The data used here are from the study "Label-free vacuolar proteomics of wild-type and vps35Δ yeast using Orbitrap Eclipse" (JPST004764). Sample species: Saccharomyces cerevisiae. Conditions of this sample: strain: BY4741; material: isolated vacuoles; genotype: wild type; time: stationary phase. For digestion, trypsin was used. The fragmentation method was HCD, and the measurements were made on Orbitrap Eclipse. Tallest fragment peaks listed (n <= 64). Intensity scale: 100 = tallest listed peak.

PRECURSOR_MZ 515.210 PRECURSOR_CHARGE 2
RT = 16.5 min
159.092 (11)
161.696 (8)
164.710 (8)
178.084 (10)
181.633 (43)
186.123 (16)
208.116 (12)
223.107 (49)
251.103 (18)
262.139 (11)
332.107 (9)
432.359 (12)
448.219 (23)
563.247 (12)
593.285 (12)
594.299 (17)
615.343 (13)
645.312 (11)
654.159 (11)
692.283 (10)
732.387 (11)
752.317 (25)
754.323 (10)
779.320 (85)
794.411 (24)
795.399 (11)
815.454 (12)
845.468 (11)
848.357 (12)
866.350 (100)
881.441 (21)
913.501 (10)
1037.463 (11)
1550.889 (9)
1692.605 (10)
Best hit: YSSEDWDK - 99%
Mods: none
Theoretical neutral mass: 1028.4087 Da
Share of listed intensity explained: 48%
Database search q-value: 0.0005
Protein match: Calcium channel YVC1 (YVC1, Q12324)
Peak assignments:
  159.092 W immonium
  223.107 a2+
  251.103 b2+
  262.139 y2+
  332.107 int SED
  448.219 y3+
  563.247 y4+
  692.283 y5+
  779.320 y6+
  866.350 y7+